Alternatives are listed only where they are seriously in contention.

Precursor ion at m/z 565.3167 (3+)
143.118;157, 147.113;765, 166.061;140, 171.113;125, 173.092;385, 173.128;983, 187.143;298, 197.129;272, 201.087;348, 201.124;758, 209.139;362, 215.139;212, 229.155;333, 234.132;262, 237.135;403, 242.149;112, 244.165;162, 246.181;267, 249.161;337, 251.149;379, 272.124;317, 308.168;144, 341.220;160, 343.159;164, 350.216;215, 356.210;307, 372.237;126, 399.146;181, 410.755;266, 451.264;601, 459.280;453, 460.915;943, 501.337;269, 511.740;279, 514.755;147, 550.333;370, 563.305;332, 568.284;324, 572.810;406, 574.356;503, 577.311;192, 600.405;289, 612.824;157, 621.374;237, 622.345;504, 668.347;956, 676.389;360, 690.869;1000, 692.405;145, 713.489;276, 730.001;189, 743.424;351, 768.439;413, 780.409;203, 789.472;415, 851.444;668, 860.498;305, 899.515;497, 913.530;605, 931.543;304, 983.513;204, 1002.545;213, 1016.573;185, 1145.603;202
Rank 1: SLLHVAASFGHSQIVK
Assignment confidence: high
Mods: none | Molecular formula: C77H124N22O21 | Precursor mass error: -1.7 ppm | Source protein: Putative ankyrin (At2g03430, Q9ZQ79) | Residues whose order the peaks leave open: S1-L2, S8-F9
Interpreted peaks: {"y_1": 147.113, "y_2": 246.181, "y_4^2": 244.165, "y_5": 574.356, "y_6^2": 356.210, "y_7": 768.439, "y_9": 1002.545, "y_11^2": 572.810, "y_12^2": 622.345, "y_13^2": 690.869, "y_13^3": 460.915, "b_2": 201.124, "b_4": 451.264, "b_5": 550.333, "b_6": 621.374, "b_7": 692.405, "b_10": 983.513, "b_13^2": 668.347, "y_2-NH3": 229.155, "a_2": 173.128, "int(VA-CO)": 143.118, "int(VA)": 171.113, "int(HV-CO)": 209.139, "int(HV)": 237.135, "int(QI)": 242.149, "int(LH)": 251.149, "int(QIV)": 341.220, "int(LHV)": 350.216}

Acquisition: The sample was obtained from Arabidopsis thaliana. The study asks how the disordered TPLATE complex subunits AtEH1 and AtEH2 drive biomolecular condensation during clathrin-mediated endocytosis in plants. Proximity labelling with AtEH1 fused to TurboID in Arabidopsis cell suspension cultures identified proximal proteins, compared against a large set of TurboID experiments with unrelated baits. Sample details: strain: PSB-D; material: cell suspension culture. The digesting enzyme was trypsin. MS used: Q Exactive.